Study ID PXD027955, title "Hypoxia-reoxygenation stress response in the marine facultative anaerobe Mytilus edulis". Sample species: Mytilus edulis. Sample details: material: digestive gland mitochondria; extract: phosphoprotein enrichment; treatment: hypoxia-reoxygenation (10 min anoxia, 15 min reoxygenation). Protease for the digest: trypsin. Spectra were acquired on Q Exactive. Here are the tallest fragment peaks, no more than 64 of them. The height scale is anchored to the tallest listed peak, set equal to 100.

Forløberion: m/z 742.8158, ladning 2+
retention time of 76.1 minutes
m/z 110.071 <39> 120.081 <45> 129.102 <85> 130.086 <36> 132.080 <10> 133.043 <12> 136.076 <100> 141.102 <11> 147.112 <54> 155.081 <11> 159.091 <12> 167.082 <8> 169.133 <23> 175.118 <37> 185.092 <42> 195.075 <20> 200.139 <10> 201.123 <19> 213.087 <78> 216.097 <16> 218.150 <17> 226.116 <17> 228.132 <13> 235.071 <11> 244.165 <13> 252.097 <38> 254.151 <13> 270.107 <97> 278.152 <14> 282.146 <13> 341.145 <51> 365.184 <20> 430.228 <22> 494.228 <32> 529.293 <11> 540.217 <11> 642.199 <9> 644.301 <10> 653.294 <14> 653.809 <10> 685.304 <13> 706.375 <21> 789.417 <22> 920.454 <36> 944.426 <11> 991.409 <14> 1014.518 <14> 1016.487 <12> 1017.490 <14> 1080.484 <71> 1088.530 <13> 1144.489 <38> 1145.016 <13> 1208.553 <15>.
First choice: DPGAC[Carbamidomethyl]MM[Oxidation]LVEM[Oxidation]AK [0.60] / DPGAC[Carbamidomethyl]M[Oxidation]MLVEM[Oxidation]AK [0.40]
These differ only in where the modification sits.
Measured neutral mass: 1483.617 Da
What each peak is, taking the likeliest candidate:
mz,ion
270.107,b3
129.102,y1-18
213.087,b2
1080.484,y9-64
147.112,y1
341.145,b4
185.092,a2
252.097,b3-18
1144.489,y9
130.086,y1-17
920.454,y8-64
494.228,y4
430.228,y4-64
789.417,y7-64
706.375,y6
195.075,b2-18
365.184,y3
201.123,y2-17
218.150,y2
1208.553,y11-64
991.409,b9
685.304,y12^2
133.043,Imm-C(cam)
155.081,int PG
200.139,y2-18